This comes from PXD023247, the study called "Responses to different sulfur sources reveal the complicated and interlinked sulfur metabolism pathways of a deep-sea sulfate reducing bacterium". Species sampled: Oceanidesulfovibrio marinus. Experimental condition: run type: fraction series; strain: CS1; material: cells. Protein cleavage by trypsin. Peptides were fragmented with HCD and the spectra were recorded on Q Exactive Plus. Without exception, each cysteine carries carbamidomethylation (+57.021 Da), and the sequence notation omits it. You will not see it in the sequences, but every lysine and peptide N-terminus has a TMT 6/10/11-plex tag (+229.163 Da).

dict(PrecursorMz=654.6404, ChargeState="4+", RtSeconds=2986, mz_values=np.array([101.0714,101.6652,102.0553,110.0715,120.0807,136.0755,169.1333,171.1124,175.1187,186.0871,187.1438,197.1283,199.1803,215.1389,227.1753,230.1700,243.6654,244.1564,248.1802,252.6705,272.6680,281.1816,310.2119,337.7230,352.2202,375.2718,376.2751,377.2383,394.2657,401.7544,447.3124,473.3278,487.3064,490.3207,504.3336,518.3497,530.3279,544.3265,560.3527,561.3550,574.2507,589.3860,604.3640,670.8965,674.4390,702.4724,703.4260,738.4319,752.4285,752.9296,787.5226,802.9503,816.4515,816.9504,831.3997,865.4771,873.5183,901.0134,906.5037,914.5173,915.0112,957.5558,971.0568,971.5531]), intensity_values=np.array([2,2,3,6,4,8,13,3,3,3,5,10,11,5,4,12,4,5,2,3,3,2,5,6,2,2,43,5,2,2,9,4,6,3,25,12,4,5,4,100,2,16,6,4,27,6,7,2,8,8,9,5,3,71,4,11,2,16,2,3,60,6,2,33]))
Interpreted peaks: y1 +K (376.2751), y2 +Q (504.3336), y2^2 (252.6705), y3 +G (561.3550), y3^2 (281.1816), y4 +I (674.4390), y4^2 (337.7230), y5 +L (787.5226), y5^2 (394.2657), b1 +F (377.2383), b2 +I (490.3207), b3 +N (604.3640), b4 +V (703.4260), b7^2 +VTR (530.3279), b10^2 +PPS (670.8965), b11^2 +Y (752.4285), b12^2 +E (816.9504), b13^2 +P (865.4771), b14^2 +V (915.0112), b15^2 +L (971.5531), y2-NH3 (487.3064), y2-NH3^2 (244.1564), y3-NH3 (544.3265), y3-NH3^2 (272.6680), b14-NH3^2 (906.5037), int PV-CO (169.1333), int IG (171.1124), int GQ (186.0871), int PV (197.1283), int LI-CO (199.1803), int LI (227.1753), int PVL (310.2119), int PPSYE (574.2507), immonium Q (101.0714), immonium E (102.0553), immonium F (120.0807), immonium Y (136.0755), intact tag (230.1700), b11^2 iso1 (752.9296)
Possible sequences:
- FINVVTRPPSYEPVLIGQK, probability 99%
Modified residues: only the fixed ones; Mass error: +2.8 ppm; Bonds covered: 14 of 18; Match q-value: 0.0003